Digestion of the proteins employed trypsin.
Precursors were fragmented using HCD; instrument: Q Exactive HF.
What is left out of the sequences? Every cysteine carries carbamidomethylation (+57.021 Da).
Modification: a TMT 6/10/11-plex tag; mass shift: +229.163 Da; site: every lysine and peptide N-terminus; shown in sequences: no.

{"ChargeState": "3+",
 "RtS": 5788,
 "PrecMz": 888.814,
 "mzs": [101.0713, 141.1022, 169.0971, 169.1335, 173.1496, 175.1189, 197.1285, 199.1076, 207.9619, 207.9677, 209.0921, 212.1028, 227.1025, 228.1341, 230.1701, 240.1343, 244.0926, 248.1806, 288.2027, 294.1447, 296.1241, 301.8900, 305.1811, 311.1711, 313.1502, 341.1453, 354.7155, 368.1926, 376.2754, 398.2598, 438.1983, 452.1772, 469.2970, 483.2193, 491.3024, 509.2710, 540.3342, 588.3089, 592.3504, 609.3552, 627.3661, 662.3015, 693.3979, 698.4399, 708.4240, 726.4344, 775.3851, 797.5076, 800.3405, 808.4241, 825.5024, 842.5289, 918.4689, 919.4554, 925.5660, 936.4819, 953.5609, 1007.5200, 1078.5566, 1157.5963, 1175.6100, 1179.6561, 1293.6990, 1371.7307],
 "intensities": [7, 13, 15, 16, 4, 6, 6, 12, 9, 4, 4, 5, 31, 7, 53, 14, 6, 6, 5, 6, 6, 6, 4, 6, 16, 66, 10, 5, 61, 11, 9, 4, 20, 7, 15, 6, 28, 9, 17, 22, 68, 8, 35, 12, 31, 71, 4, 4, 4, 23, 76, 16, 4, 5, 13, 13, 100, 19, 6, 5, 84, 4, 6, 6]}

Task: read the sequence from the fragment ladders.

The precursor has m/z 888.814 and charge 3+, which gives a neutral mass of 2663.420 Da.

Series: y; read from: C-terminus; start: water plus a proton (19.018):
y1 376.2754: +357.2576 = K(+229.16)
y2 491.3024: +115.0270 = D
y3 592.3504: +101.0480 = T
y4 693.3979: +101.0475 = T
y5 808.4241: +115.0262 = D
y6 936.4819: +128.0578 = Q
y7 1007.5200: +71.0381 = A
y8 1078.5566: +71.0366 = A
y9 1175.6100: +97.0534 = P
y11 1371.7307: +196.1207 = tentatively P + V, order unknown
Delta mass, final y ion to intact peptide (MH+): 1292.70 = a stretch that the mass alone does not identify

b ladder from the N-terminus, baseline proton = 1.007:
b2 398.2598: +397.2525 = tentatively A + P, after taking off the terminal +229.16, order unknown
b3 469.2970: +71.0372 = A
b4 540.3342: +71.0372 = A
b5 627.3661: +87.0319 = S
b6 726.4344: +99.0683 = V
b7 825.5024: +99.0680 = V
b8 953.5609: +128.0585 = Q
b10 1179.6561: +226.0952 = tentatively E + P, order unknown
b11 1293.6990: +114.0429 = N

That gives {397.2525}AASVVQ{226.0952}N{196.1207}PAAQDTTDK; these steps do not settle the rest.

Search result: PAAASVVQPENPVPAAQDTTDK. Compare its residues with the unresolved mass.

Gap 397.2525 -> [+229.1629]-PA (397.253)
Gap 226.0952 -> PE (226.095)
Gap 196.1207 -> PV (196.121)
Peptide mass: 2663.417 Da (calculated).

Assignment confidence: very high, 99%
Peak labels: imm Q 101.0713, internal-PA-CO 141.1022, internal-PA 169.0971, internal-PV-CO 169.1335, internal-PV 197.1285, internal-PE-CO 199.1076, internal-PE-H2O 209.0921, internal-NP 212.1028, internal-PE 227.1025, internal-VQ 228.1341, whole tag 230.1701, internal-PAA 240.1343, internal-EN 244.0926, internal-NPV 311.1711, internal-PEN 341.1453, internal-PAAQ 368.1926, y1 376.2754, b2 398.2598, internal-PENP 438.1983, b3 469.2970, internal-PAAQD 483.2193, y2 491.3024, b4 540.3342, y9++ 588.3089, y3 592.3504, b5-H2O 609.3552, b5 627.3661, y4 693.3979, a6 698.4399, b6-H2O 708.4240, b6 726.4344, a7 797.5076, y5 808.4241, b7 825.5024, y6-H2O 918.4689, y6-NH3 919.4554, a8 925.5660, y6 936.4819, b8 953.5609, y7 1007.5200, y8 1078.5566, y9-H2O 1157.5963, y9 1175.6100, b10 1179.6561, b11 1293.6990, y11 1371.7307